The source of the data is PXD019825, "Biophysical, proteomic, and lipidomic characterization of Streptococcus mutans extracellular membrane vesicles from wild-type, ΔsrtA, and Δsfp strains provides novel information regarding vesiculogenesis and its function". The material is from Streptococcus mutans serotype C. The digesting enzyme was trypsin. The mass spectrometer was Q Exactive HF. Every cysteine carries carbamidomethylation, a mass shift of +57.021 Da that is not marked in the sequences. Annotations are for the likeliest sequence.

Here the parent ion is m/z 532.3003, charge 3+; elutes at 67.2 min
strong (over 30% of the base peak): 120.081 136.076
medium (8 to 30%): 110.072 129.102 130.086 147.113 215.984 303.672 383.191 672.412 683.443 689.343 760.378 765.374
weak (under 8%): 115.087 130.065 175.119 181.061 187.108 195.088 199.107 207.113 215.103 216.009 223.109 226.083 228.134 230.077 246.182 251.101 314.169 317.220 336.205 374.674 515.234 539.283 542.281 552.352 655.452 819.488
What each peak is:
* 147.113 = y1
* 539.283 = y4
* 765.374 = y6
* 383.191 = y6++
* 683.443 = b6
* 129.102 = y1-H2O
* 130.086 = y1-NH3
* 374.674 = y6-NH3++
* 552.352 = b5-H2O
* 655.452 = a6
* 228.134 = LN internal
* 120.081 = immonium F
* 136.076 = immonium Y
Possible sequences: {"KLNITLFPETYQK": "90%"}
Modified residues: none
Calculated monoisotopic mass: 1593.8766 Da
Mass error: +1.5 ppm
Explained intensity: 62%
Bonds covered: 4 of 12
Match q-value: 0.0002
Organism: Streptococcus mutans
Neutral mass: 1593.879 Da
Residues the ladder does not order: K1-L6, P8-E9, T10-Q12